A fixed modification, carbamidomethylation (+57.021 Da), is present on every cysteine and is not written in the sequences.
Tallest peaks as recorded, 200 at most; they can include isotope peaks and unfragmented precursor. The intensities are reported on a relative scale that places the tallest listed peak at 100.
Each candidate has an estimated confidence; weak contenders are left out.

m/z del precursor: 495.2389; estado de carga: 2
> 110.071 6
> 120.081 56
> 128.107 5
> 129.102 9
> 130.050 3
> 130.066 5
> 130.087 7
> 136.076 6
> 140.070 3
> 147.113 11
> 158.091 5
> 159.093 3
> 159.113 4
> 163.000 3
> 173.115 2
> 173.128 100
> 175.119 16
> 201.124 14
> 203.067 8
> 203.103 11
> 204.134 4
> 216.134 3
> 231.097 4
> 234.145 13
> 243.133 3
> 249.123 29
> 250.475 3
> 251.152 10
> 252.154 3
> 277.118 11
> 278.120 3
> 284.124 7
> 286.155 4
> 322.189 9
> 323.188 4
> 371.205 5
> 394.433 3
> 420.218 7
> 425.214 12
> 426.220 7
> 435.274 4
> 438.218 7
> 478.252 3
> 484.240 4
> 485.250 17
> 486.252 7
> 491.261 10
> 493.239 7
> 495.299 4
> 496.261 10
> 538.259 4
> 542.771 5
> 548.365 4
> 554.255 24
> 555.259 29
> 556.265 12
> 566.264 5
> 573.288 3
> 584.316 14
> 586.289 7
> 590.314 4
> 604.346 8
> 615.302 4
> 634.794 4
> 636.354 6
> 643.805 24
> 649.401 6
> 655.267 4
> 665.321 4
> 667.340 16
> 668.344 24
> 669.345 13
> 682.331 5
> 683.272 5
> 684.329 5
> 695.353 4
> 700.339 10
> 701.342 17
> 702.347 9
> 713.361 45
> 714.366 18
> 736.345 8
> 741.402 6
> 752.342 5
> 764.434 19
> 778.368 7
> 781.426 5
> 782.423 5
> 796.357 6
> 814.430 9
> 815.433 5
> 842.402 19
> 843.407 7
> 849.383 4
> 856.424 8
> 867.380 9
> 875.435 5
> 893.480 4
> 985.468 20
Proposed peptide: FEEVYFR (0.99)
Mods: none | Chemical formula: C48H64N10O13 | Theoretical neutral mass: 988.4654 Da | Mass error: -2.2 ppm | Cleavages seen: 6 of 6 | Protein's organism: Homo sapiens | Measured neutral mass: 988.463 Da
What each peak is: [(175.119, "y1"), (322.189, "y2"), (485.250, "y3"), (584.316, "y4"), (713.361, "y5"), (842.402, "y6"), (277.118, "b2"), (158.091, "y1-NH3"), (695.353, "y5-H2O"), (249.123, "a2"), (120.081, "F immonium"), (136.076, "Y immonium"), (278.120, "b2 iso1"), (486.252, "y3 iso1"), (714.366, "y5 iso1"), (843.407, "y6 iso1")]
Likely interfering peptide: IHAYSQLLESYR [z=3] - b2 251.152, y3 425.214, y4 554.255, y5 667.340, b6 700.339

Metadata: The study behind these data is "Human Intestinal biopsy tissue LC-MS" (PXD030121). Organism: Homo sapiens. Proteolytic enzyme: trypsin. The peptide ions were fragmented by HCD; the mass spectrometer was Orbitrap Exploris 480.